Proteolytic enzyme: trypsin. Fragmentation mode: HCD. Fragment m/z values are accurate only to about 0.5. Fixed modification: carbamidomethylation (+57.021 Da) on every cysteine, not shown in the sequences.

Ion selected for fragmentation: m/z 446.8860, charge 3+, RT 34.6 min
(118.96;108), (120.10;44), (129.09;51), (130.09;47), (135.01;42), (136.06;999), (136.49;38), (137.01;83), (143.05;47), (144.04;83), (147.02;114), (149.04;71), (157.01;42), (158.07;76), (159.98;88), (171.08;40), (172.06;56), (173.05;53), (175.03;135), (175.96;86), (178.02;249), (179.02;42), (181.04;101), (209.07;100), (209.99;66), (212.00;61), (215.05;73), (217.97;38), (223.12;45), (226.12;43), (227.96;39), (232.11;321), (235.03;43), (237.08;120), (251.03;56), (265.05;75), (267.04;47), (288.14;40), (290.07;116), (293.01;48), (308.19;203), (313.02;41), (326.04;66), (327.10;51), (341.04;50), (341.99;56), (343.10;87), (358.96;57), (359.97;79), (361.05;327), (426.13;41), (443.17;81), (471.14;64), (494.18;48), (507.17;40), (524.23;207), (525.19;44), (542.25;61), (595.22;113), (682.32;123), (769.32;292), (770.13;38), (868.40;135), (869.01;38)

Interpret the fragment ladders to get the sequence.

The neutral mass is 1337.636 Da for the 3+ precursor at m/z 446.8860.

y ions in order from the C-terminus, measured from water plus a proton (19.018):
y1 175.03: +156.01 = R
y2 232.11: +57.08 = G
y3 361.05: +128.94 = E
y4 524.23: +163.18 = Y
y5 595.22: +70.99 = A
y6 682.32: +87.10 = S
y7 769.32: +87.00 = S
y8 868.40: +99.08 = V
How far from the last y ion to MH+? 470.24 = unidentified residues

These singly charged ions give only part of the sequence: <470.24>VSSAYEGR.

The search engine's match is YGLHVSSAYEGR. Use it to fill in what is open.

470.24 = YGLH (calculated 470.228)
Whole peptide: calculated 1337.636 Da, measured 1337.636.

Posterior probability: 0.99
Matched peaks: 136.06: Imm-Y, 158.07: y1-NH3+, 175.03: y1+, 181.04: y3++, 215.05: y2-NH3+, 232.11: y2+, 343.10: y3-H2O+, 361.05: y3+, 443.17: a4+, 471.14: b4+, 507.17: y4-NH3+, 524.23: y4+, 525.19: y4+ 13C, 595.22: y5+, 682.32: y6+, 769.32: y7+, 770.13: y7+ 13C, 868.40: y8+